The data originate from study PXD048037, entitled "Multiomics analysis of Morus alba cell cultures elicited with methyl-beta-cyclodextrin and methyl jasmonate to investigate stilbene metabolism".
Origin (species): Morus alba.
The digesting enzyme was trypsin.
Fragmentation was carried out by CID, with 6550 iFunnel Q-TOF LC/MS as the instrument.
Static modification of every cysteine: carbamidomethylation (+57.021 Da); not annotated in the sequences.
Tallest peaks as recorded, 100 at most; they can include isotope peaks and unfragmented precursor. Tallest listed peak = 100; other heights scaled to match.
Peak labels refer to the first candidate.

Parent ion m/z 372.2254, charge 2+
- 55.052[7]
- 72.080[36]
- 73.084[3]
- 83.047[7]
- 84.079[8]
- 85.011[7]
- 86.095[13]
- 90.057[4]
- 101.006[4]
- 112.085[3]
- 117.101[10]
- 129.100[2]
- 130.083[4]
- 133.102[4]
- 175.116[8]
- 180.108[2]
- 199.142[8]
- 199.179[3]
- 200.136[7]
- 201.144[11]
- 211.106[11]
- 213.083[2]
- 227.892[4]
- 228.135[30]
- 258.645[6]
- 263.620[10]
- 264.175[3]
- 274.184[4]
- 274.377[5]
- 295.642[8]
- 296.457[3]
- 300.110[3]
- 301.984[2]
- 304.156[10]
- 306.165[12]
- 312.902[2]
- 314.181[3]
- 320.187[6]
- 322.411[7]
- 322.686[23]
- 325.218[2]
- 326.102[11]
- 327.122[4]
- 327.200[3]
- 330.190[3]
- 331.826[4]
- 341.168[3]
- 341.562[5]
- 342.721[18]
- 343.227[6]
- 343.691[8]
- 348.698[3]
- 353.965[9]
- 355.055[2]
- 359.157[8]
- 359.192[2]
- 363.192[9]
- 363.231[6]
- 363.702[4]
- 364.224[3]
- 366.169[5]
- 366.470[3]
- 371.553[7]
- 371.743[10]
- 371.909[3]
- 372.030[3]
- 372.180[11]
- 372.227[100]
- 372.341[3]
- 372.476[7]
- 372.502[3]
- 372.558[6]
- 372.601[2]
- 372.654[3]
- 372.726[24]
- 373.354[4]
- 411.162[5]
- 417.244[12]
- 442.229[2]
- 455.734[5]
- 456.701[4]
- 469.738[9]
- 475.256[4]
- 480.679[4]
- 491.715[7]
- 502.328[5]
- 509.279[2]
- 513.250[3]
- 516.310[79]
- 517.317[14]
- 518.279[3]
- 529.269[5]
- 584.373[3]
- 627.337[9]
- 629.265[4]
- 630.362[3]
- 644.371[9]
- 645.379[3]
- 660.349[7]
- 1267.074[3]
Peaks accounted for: nothing assigned
Best hit: none found